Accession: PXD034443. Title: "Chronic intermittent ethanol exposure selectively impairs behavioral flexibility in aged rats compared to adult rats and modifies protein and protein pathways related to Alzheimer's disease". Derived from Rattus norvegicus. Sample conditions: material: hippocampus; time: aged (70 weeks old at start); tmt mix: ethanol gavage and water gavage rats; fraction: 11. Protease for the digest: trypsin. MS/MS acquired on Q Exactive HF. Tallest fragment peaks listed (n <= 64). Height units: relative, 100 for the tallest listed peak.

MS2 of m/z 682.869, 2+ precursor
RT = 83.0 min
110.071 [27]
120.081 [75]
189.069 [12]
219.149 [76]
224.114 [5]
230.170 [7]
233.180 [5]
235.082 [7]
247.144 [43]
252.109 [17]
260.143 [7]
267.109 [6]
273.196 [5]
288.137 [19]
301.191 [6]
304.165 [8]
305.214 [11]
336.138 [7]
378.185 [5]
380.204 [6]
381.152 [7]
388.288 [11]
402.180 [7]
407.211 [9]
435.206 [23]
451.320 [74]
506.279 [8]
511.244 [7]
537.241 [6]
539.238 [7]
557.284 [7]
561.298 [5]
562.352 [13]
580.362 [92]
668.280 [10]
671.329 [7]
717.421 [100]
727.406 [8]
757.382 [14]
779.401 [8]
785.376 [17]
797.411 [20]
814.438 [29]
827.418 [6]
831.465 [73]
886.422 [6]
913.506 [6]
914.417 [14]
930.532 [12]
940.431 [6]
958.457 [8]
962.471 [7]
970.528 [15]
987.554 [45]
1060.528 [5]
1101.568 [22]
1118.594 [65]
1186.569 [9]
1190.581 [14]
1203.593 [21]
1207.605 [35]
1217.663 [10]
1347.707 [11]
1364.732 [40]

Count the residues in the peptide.
It has 9 residues.

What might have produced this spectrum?
FVMGVNHEK[TMTpro]
Assignment confidence: 0.99

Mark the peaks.
110.07 imm H | 120.08 imm F | 189.07 internal-MG | 219.15 a2 | 224.11 internal-NH-CO | 247.14 b2 | 252.11 internal-NH | 267.11 internal-HE | 288.14 internal-VMG | 305.21 intact tag | 378.19 b3 | 381.15 internal-NHE | 402.18 internal-MGVN | 407.21 a4 | 435.21 b4 | 451.32 y1 | 562.35 y2-H2O | 580.36 y2 | 717.42 y3 | 757.38 a7 | 785.38 b7 | 814.44 y4-NH3 | 831.47 y4 | 886.42 a8 | 913.51 y5-NH3 | 914.42 b8 | 930.53 y5 | 970.53 y6-NH3 | 987.55 y6 | 1101.57 y7-NH3 | 1118.59 y7 | 1217.66 y8 | 1364.73 p

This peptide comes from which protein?
Glyceraldehyde-3-phosphate dehydrogenase (Gapdh, P04797), residues 129 to 137 (other genes whose proteins hold it: 9).

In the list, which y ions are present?
y1, y2, y3, y4, y5, y6, y7 and y8.

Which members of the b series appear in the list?
b2, b3, b4, b7 and b8.

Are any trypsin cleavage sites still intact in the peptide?
No missed cleavages.